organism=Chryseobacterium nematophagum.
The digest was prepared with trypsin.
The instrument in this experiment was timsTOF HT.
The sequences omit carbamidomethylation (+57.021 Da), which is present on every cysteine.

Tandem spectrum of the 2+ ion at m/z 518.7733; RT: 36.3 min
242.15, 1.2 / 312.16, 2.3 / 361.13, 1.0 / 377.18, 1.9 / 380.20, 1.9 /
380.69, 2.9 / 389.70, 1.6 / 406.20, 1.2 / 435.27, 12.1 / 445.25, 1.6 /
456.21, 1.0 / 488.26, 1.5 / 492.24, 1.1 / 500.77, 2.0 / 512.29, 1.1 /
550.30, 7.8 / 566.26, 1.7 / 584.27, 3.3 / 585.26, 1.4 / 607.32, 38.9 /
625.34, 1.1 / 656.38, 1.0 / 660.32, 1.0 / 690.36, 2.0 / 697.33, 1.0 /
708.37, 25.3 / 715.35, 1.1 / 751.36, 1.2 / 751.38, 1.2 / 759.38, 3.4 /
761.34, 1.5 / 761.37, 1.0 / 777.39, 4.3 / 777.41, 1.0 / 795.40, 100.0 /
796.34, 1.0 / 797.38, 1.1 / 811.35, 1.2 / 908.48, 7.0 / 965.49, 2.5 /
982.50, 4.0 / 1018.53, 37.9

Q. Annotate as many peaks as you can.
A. y3 = 435.27 | y4 = 550.30 | y5 = 607.32 | y6 = 708.37 | y7 = 795.40 | y8 = 908.48 | b2 = 242.15 | y6-H2O = 690.36 | y7-H2O = 777.39 | b3-NH3 = 312.16 | b6-H2O = 584.27 | b6-NH3 = 585.26

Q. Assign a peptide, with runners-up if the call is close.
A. QISTGDLFR
Estimated confidence: 99%

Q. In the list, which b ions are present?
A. b2.